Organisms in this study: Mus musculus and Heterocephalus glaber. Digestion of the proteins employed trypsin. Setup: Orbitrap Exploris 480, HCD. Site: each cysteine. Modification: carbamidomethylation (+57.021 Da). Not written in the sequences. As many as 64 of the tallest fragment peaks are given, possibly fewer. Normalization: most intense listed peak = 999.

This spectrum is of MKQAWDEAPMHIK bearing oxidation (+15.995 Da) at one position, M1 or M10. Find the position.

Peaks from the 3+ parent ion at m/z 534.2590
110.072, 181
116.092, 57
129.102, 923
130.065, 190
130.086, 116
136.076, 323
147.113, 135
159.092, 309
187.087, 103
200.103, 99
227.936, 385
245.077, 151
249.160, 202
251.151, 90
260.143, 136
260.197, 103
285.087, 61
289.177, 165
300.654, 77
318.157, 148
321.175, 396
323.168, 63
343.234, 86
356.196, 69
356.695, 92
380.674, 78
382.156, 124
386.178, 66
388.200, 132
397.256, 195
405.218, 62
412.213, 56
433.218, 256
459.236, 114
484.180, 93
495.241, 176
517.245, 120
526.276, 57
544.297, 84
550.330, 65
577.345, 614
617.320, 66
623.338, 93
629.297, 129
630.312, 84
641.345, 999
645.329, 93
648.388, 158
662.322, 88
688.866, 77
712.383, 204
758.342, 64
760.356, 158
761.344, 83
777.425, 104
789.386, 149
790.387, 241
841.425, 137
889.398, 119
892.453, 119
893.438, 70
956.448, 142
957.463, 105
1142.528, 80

Ion(s) y5++ at 321.175, y5 at 641.345 and y6 at 712.383: match for M10, no match for M1. The modification lies on M10, hence MKQAWDEAPM(+15.99)HIK.

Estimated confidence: secure
Marked peaks: 147.113 = y1, 260.197 = y2, 397.256 = y3, 544.297 = y4, 641.345 = y5, 321.175 = y5++, 712.383 = y6, 356.695 = y6++, 841.425 = y7, 956.448 = y8, 1142.528 = y9, 260.143 = b2, 388.200 = b3, 459.236 = b4, 645.329 = b5, 323.168 = b5++, 760.356 = b6, 380.674 = b6++, 889.398 = b7, 129.102 = y1-H2O, 130.086 = y1-NH3, 577.345 = y5-CH4SO, 289.177 = y5-CH4SO++, 648.388 = y6-CH4SO, 777.425 = y7-CH4SO, 412.213 = y7-H2O++, 892.453 = y8-CH4SO, 662.322 = y11-H2O++, 617.320 = a5, 200.103 = internal QA, 245.077 = internal DE, 251.151 = internal HI, 382.156 = internal PM(+15.99)H, 495.241 = internal PM(+15.99)HI, 110.072 = immonium H, 159.092 = immonium W